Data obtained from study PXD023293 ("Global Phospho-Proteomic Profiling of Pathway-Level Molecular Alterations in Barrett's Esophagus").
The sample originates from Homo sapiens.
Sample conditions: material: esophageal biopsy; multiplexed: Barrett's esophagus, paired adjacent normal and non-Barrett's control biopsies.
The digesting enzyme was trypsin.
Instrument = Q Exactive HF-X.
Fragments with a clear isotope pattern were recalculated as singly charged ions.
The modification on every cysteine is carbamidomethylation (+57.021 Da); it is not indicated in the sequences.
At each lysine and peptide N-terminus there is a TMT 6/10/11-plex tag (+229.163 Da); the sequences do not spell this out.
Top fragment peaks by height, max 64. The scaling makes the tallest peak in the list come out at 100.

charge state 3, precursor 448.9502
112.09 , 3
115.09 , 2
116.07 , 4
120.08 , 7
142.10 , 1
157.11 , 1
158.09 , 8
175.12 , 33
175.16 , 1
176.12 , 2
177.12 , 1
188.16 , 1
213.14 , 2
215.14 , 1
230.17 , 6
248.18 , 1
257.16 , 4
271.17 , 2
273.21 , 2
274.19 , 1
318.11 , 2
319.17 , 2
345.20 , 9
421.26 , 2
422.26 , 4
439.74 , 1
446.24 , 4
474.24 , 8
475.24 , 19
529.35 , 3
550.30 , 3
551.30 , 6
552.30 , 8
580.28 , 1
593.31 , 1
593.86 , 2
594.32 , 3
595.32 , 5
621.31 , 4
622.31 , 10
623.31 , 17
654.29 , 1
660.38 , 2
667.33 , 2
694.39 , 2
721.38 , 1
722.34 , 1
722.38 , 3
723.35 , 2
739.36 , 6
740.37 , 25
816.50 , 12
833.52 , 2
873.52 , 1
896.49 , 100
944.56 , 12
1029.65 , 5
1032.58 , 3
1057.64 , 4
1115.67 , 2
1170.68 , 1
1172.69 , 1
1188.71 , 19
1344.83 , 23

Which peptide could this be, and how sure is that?
NKDQLIR (90%)

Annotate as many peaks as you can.
y_1 175.12
precursor 1344.83
b_3 816.50
b_4 944.56
y_1-NH3 158.09
cleaved tag 230.17
a_5 1029.65
b_5 1057.64
imm. R-NH3 112.09
y_4 529.35
y_2-NH3 271.17
y_1-H2O 157.11

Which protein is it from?
ATP synthase mitochondrial F1 complex assembly factor 2 (ATPAF2, Q8N5M1), residues 123 to 129.